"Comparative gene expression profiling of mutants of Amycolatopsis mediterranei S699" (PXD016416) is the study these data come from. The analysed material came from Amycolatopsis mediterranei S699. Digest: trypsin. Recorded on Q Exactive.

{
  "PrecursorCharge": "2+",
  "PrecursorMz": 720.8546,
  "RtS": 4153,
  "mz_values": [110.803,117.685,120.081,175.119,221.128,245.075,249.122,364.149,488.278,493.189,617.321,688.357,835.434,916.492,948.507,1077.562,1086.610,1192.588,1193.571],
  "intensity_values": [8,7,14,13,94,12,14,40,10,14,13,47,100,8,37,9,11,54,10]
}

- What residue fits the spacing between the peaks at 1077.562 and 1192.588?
  Spacing 115.026 -> aspartate (D), residue mass 115.027.

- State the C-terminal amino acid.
  Arginine, R.

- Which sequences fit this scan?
  TFDELFAELAER 99%

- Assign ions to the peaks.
  120.08 imm F, 175.12 y1+, 221.13 a2+, 245.08 internal DE, 249.12 b2+, 364.15 b3+, 488.28 y4+, 493.19 b4+, 617.32 y5+, 688.36 y6+, 835.43 y7+, 948.51 y8+, 1077.56 y9+, 1192.59 y10+

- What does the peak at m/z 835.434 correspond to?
  The signal at m/z 835.434 corresponds to y7+, namely the last 7 residues (FAELAER), charge 1+.